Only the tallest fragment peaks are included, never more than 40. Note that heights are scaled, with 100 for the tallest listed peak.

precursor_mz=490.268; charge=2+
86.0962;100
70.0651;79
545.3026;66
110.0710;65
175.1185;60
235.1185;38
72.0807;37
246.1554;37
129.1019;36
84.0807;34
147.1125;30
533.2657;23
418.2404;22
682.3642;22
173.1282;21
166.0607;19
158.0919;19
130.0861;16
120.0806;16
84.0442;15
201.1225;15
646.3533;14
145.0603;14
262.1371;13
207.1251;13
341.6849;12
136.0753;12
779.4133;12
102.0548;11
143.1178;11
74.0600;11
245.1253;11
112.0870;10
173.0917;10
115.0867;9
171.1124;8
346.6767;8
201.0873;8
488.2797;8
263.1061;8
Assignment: ISPHGLEAR, confident, 99%
Elemental formula: C42H70N14O13
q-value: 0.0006
Precursor neutral mass: 978.521 Da
Residues whose order the peaks leave open: I1-S2, L6-E7
Assignments:
70.07  imm. P
84.04  imm. E-H2O
86.10  imm. L/I
102.05  imm. E
110.07  imm. H
112.09  imm. R-NH3
143.12  internal GL-CO
158.09  y1-NH3+
171.11  internal GL
173.09  internal EA-CO
173.13  a2+
175.12  y1+
201.09  internal EA
201.12  b2+
207.13  internal PH-CO
235.12  internal PH
246.16  y2+
341.68  y6++
488.28  y4+
545.30  y5+
682.36  y6+
779.41  y7+

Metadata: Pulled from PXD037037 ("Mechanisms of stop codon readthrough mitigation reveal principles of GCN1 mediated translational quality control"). The study covers Caenorhabditis elegans and Homo sapiens. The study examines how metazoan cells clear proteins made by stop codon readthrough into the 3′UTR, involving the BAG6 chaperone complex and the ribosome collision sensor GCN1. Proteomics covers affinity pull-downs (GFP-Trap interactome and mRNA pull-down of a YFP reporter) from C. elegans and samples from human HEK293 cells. Proteins were proteolysed with trypsin. Fragment spectra were generated by HCD and measured on Q Exactive HF.